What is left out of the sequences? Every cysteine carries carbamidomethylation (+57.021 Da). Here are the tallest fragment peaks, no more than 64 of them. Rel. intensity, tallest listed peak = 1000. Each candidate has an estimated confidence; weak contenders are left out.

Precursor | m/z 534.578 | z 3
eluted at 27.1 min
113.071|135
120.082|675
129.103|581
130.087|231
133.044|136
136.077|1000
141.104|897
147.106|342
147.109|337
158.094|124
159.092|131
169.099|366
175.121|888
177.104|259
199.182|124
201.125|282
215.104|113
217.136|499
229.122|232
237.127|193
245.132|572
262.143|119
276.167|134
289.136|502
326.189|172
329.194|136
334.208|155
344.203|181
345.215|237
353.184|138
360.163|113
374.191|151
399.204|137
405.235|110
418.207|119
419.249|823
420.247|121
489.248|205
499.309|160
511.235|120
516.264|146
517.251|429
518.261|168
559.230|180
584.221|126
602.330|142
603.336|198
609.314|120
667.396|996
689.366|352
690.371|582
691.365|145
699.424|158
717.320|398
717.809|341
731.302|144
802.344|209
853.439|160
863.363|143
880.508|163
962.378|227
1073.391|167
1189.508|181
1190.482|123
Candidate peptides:
1. APPFVQCGWCHDK	95%
Modifications: only the fixed ones; Theoretical neutral mass: 1600.6915 Da; Explained intensity: 25%; Species: Homo sapiens; Order taken from the database: A1-P2, P3-F4, V5-Q6, G8-C10, D12-K13
Annotation: [(120.082, "immonium F"), (129.103, "y1-H2O+"), (130.087, "y1-NH3+"), (133.044, "immonium C(cam)"), (141.104, "a2+"), (159.092, "immonium W"), (169.099, "b2+"), (262.143, "y2+"), (344.203, "internal-PFV"), (399.204, "y3+"), (717.320, "y11++"), (802.344, "y6+"), (962.378, "y7+"), (1189.508, "y9+")]

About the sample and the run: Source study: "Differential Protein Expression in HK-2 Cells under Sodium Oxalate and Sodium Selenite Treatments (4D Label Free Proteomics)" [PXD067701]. Species of origin: Homo sapiens. Sample conditions: strain: HK-2; material: cells. For digestion, trypsin was used. Instrument and fragmentation method: Q Exactive, HCD.